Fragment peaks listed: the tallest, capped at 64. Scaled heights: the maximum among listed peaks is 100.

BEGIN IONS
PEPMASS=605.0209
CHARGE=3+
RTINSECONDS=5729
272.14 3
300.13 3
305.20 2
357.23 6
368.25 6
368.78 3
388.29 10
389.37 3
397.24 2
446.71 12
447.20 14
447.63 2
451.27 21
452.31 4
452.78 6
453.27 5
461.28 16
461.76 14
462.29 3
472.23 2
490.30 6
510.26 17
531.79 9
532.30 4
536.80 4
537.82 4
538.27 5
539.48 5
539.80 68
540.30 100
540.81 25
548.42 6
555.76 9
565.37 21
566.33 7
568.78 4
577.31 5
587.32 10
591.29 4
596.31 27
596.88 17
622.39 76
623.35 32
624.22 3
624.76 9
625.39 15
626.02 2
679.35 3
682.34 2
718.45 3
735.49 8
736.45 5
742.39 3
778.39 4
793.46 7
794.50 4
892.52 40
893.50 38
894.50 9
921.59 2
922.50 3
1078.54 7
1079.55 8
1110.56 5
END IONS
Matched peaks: 368.25 is y4++; 447.20 is b5++; 451.27 is y1; 452.31 is y1 13C; 461.28 is y5++; 540.30 is b6++; 565.37 is y2; 566.33 is y2 13C; 587.32 is b7-H2O++; 596.31 is b7++; 622.39 is y3; 623.35 is y3 13C; 624.76 is b8++; 718.45 is y4-NH3; 735.49 is y4; 736.45 is y4 13C; 793.46 is b4; 794.50 is b4 13C; 892.52 is b5; 921.59 is y5; 1078.54 is b6
Assignment: [+304.2071]-YDPLVWLGNK[+304.2071], 0.99
Elemental formula: C74[13C]14H135N15[15N]4O21; Share of listed intensity explained: 54%; Backbone bonds with an ion: 6 of 9; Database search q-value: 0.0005; Protein match: Succinate dehydrogenase iron-sulfur protein (KY5_5205c, A0A291QFI7); Taxon: Streptomyces formicae; Measured neutral mass: 1812.041 Da

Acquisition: The sample comes from Streptomyces formicae. Experimental condition: material: whole-cell biomass; medium: SFM agar; time: 5 days growth. Proteolysis: trypsin. Acquisition: CID on Orbitrap Eclipse. Fragment tolerance: 0.5 m/z.